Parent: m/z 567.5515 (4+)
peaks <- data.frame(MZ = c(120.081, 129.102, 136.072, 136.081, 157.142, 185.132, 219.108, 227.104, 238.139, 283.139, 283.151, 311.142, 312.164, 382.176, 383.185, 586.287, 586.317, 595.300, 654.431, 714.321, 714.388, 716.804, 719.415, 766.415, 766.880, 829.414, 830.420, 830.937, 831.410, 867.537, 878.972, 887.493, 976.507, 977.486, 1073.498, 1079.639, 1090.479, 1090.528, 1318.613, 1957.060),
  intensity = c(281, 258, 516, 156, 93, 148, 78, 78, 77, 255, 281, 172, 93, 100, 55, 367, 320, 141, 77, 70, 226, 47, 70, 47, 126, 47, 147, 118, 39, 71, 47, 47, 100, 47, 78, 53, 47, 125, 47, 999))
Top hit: YFALLKVNEVNFDKPENAR, confident
Modified residues: none
Explained intensity: 51%
Backbone bonds with an ion: 9 of 18
From protein: Transcription termination factor Rho (rho, P0AG32)
Taxon: Escherichia coli
Stretches of unproven order: Y1-F2, K6-N8, N11-F12, P15-R19
Peak labels:
y5: 586.29
y6 +K: 714.39
y7 +D: 829.41
y9 +NF: 1090.53
y10^2+ +V: 595.30
y11 +E: 1318.61
y14^2+ +KVN: 830.42
y17 +ALL: 1957.06
b2 +YF: 311.14
b3 +A: 382.18
y9-17: 1073.50
b6-17: 719.42
a2: 283.14
int. PE: 227.10
immonium F: 120.08

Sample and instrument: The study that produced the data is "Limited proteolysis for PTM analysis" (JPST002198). A mycobacterial DNA-binding protein with a long lysine-rich intrinsically disordered region was analysed for post-translational modifications by limited trypsin proteolysis. The native mycobacterial protein was compared with a recombinant version expressed in E. coli, which lacked the lysine methylation. Proteolysis: trypsin. Acquired on TripleTOF 5600.